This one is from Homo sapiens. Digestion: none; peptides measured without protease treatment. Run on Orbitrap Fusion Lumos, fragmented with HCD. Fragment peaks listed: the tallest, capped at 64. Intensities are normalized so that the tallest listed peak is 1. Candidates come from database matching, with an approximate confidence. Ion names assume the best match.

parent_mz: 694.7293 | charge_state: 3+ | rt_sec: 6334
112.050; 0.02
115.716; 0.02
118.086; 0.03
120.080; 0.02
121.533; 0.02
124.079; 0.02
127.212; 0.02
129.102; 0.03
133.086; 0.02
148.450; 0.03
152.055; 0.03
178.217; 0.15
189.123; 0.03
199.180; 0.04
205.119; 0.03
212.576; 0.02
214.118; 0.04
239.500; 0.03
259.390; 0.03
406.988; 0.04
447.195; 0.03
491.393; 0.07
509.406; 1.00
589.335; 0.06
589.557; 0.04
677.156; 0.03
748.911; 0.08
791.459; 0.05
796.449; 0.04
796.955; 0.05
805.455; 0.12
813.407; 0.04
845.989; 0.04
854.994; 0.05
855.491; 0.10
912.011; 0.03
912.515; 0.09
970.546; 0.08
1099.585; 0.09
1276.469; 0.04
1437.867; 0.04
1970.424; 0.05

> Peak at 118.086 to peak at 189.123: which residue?
A difference of 71.037 is observed; it matches alanine (A), residue mass 71.037.

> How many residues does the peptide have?
The peptide is 19 residues long.

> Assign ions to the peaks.
ion	m/z
b14^2+	805.455
y9	855.491
b9	1099.585
y17-NH3^2+	912.515
b8	970.546
b13^2+	748.911
b15^2+	854.994
b14-H2O^2+ 13C	796.955
b14-H2O^2+	796.449
a2	214.118
b15-H2O^2+	845.989
b16^2+	912.011
y1	118.086
y2	189.123
Imm-F	120.080

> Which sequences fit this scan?
[Acetyl]-AQFVRNLVEKTPALVNAAV (high, 99%)

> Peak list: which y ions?
y1, y2 and y9.

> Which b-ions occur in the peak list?
b8, b9, b13, b14, b15 and b16.

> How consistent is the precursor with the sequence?
m/z (calc) = 694.7284; error = +1.3 ppm.

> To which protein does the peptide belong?
ATP synthase F(0) complex subunit g, mitochondrial (ATP5MG, O75964), residues 2 to 20.